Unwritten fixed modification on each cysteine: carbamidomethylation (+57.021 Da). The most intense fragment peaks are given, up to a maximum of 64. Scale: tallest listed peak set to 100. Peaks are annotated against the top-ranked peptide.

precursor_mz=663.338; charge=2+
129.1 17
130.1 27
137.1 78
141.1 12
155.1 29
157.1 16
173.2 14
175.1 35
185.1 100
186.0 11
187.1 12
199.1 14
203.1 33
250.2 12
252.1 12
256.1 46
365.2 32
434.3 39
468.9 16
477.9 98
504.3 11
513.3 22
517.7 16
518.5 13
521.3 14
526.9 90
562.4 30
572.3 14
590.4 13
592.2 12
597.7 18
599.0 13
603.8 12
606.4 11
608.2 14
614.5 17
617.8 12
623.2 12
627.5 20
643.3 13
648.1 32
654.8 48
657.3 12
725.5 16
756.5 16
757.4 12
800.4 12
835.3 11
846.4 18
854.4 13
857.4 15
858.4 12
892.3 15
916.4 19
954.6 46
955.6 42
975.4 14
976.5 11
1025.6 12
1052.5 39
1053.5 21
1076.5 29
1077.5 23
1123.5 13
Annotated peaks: y1 +K(+8) 155.1 | y3 +PL 365.2 | y6 +GK(+8)S(ph) 725.5 | y7 +E 854.4 | y9 +PT 1052.5 | y9++ 526.9 | y10 +A 1123.5 | y10++ 562.4 | b2 +TT 203.1 | y1-H2O 137.1 | y2-H2O 250.2 | y4-H3PO4 434.3 | y6-H3PO4 627.5 | y7-H3PO4 756.5 | y8-H3PO4 857.4 | y9-H3PO4 954.6 | y9-H3PO4++ 477.9 | y10-H3PO4 1025.6 | y10-H3PO4++ 513.3 | b2-H2O 185.1 | b3-H2O 256.1 | a2 175.1 | p-H3PO4++ 614.5 | p-H2O++ 654.8 | y9 M+1 1053.5
ID: TTAPTEGK(+8)S(ph)PLK(+8), 0.99
Mods: a heavy SILAC label on K8, phosphorylation on S9 and a heavy SILAC label on K12
Molecular formula: C41[13C]12H93N10[15N]4O22P
Matched intensity: 60%
Bond coverage: 6 of 11
Protein: RNA-binding protein 15 (RBM15, Q96T37)
Organism: Homo sapiens
Measured neutral mass: 1324.661 Da

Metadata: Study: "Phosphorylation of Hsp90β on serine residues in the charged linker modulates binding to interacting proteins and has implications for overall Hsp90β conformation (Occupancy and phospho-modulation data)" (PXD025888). Taxonomy: Homo sapiens. The measurements were made on Orbitrap Fusion. Expect fragment mass errors of up to 0.5 m/z.